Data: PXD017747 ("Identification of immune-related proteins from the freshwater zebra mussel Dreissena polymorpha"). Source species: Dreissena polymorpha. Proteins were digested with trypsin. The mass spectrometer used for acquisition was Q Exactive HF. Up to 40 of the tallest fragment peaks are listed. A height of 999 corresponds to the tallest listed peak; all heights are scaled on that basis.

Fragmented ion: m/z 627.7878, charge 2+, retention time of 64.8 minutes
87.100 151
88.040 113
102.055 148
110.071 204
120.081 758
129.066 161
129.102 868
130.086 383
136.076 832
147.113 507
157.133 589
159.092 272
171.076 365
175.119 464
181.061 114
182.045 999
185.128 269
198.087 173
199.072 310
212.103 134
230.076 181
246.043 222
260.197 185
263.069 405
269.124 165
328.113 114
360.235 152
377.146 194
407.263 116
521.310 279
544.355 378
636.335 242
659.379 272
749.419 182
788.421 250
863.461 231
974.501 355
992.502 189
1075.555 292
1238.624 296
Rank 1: DM[Oxidation]ENIDNFLK
Confidence: 0.99
PTMs: oxidation on M2
Chemical formula: C53H83N13O20S
Error: +1.0 ppm
Cleavages seen: 8 of 9
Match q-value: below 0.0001
Source protein: Transgelin (DPMN_103316, A0A9D4H5V8)
Residues whose order the peaks leave open: D1-M2
Ion assignments: 129.10 y1-H2O | 120.08 imm(F) | 147.11 y1 | 263.07 b2 | 130.09 y1-NH3 | 974.50 y8-H2O | 199.07 b2-CH4SO | 521.31 y4 | 636.34 y5 | 863.46 y7 | 377.15 internal DNF | 992.50 y8 | 260.20 y2 | 749.42 y6 | 102.06 imm(E) | 407.26 y3 | 328.11 b3-CH4SO | 88.04 a1